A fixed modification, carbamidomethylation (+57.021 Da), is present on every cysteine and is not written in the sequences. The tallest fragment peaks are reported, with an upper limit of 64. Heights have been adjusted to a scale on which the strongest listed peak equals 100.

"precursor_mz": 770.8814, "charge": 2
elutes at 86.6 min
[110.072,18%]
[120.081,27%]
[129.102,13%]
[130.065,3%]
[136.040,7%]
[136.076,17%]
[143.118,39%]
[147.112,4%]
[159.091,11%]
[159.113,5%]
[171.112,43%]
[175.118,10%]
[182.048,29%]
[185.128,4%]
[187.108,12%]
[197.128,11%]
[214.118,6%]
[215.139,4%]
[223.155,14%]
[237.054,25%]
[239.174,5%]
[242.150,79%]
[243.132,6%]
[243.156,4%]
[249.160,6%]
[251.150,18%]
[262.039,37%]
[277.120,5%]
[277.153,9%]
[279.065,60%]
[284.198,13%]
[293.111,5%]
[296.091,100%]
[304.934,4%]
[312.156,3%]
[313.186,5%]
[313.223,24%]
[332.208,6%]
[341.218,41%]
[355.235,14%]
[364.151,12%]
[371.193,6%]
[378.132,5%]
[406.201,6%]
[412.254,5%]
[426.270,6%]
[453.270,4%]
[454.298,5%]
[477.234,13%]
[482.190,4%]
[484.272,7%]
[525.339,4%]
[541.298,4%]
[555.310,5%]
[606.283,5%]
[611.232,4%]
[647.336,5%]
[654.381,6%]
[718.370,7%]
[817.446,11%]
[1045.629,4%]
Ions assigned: 182.048 y1+ +M(diox); 296.091 y2+ +N; 482.190 y4+ +SV; 611.232 y5+ +E; 171.112 b2+ +AV; 242.150 b3+ +A; 341.218 b4+ +V; 454.298 b5+ +I; 525.339 b6+ +A; 654.381 b7+ +E; 817.446 b8+ +Y; 279.065 y2-NH3+; 378.132 y3-NH3+; 143.118 a2+; 313.223 a4+; 159.113 internal SV-CO; 185.128 internal IA; 187.108 internal SV; 214.118 internal VN; 215.139 internal LE-CO; 243.132 internal LE; 249.160 internal YL-CO; 277.153 internal YL; 284.198 internal AVI; 293.111 internal EY; 355.235 internal AVIA; 364.151 internal AEY; 477.234 internal IAEY; 136.076 imm(Y)
Candidate sequences:
#1 AVAVIAEYLESVNM(diox): 90%
Modified residues: dioxidation on M14; Calculated monoisotopic mass: 1539.7491 Da; Cleavages seen: 11 of 13; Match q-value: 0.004; Protein match: Profilin (DPMN_048050, A0A9D4I3M4); Organism: Dreissena polymorpha; Neutral mass: 1539.748 Da; Order not fixed by the main ion series: A1-V2, S11-V12

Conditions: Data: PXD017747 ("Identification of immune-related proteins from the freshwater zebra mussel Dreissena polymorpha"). Derived from Dreissena polymorpha. Digest: trypsin. Tandem mass spectra were obtained on Q Exactive HF.